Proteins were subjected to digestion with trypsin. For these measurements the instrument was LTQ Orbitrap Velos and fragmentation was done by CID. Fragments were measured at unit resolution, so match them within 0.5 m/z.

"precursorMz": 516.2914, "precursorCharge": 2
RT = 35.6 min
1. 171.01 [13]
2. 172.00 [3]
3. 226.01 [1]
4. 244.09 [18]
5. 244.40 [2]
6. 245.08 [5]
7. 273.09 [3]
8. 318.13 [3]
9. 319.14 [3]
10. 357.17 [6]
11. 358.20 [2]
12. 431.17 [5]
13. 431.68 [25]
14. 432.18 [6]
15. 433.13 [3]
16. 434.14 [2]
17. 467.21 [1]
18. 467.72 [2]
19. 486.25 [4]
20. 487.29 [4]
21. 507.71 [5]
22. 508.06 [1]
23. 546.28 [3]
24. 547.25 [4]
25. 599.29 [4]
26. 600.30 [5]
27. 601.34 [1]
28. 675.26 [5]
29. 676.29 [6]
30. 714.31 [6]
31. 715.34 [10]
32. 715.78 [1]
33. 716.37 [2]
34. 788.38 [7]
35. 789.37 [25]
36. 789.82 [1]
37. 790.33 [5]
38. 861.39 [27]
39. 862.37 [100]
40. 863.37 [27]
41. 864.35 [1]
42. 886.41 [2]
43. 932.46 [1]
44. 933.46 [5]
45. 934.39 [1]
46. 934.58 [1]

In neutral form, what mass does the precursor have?
It comes to 1030.568 Da, via (m/z − 1.00728) × 2.

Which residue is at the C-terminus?
K, that is, lysine.

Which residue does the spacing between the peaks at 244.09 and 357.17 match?
Spacing 113.08 -> leucine or isoleucine (L/I), residue mass 113.08.

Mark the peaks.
{"244.09": "y2 +PK", "357.17": "y3 +I", "486.25": "y4 +E", "599.29": "y5 +L", "714.31": "y6 +D", "861.39": "y7 +F", "431.68": "y7^2+", "171.01": "b2 +VA", "318.13": "b3 +F", "433.13": "b4 +D", "546.28": "b5 +L", "675.26": "b6 +E", "788.38": "b7 +I"}

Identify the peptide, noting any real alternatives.
VAFDLEIPK
Probability: 99%
Other possibilities: none close

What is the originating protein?
Inter-alpha-trypsin inhibitor heavy chain H1 (ITIH1, P19827), residues 85 to 93.

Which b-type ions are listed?
b2, b3, b4, b5, b6 and b7.

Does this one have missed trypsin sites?
No missed sites.